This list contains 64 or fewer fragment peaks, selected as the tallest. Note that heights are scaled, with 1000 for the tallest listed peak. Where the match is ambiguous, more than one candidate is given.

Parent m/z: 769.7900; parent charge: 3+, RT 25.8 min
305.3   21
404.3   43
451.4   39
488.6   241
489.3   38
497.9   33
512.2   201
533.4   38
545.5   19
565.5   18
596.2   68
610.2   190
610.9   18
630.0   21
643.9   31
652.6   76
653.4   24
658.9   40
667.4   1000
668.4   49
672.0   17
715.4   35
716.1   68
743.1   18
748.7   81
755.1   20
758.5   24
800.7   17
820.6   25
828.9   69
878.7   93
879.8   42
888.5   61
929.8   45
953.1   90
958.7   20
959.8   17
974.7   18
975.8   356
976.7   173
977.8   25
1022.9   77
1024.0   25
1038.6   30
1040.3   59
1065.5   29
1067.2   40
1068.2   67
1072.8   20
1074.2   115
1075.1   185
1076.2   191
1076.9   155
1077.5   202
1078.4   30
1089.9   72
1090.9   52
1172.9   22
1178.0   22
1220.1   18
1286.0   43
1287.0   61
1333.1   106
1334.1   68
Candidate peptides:
1) (tmtpro)-VEGK(tmtpro)PVNPPESNK(tmtpro) | 0.99
Modified residues: a TMTpro tag on the N-terminus, a TMTpro tag on K4 and a TMTpro tag on K13 | Theoretical neutral mass: 2306.3416 Da | Mass error: +2.9 ppm | Cleavages seen: 7 of 12 | Measured neutral mass: 2306.348 Da | Stretches of unproven order: V1-E2, G3-K4, P5-V6, P9-E10, S11-N12
Fragment ions: y(1) = 451.4, y(6)^2+ = 488.6, b(4)^2+ = 512.2, b(2) = 533.4, b(6)^2+ = 610.2, y(3) = 652.6, y(3) M+1 = 653.4, b(7)^2+ = 667.4, b(10)^2+ = 828.9, y(5) = 878.7, y(5) M+1 = 879.8, y(6)-NH3 = 958.7, y(6) = 975.8, y(6) M+1 = 976.7, b(4) = 1022.9, b(4) M+1 = 1024.0, y(7)-NH3 = 1072.8, y(7) = 1089.9, y(7) M+1 = 1090.9, y(9) = 1286.0, b(7) = 1333.1, b(7) M+1 = 1334.1

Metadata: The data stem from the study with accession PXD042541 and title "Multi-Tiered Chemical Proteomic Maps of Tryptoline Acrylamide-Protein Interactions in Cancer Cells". The origin of the sample is Homo sapiens. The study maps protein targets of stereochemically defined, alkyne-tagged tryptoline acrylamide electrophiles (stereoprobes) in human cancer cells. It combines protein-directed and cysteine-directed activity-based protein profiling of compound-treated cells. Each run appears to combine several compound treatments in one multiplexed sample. Sample conditions: strain: Ramos; material: cells. Enzyme: trypsin. Ions fragmented via CID. MS2 resolution: low (0.5 m/z tolerance).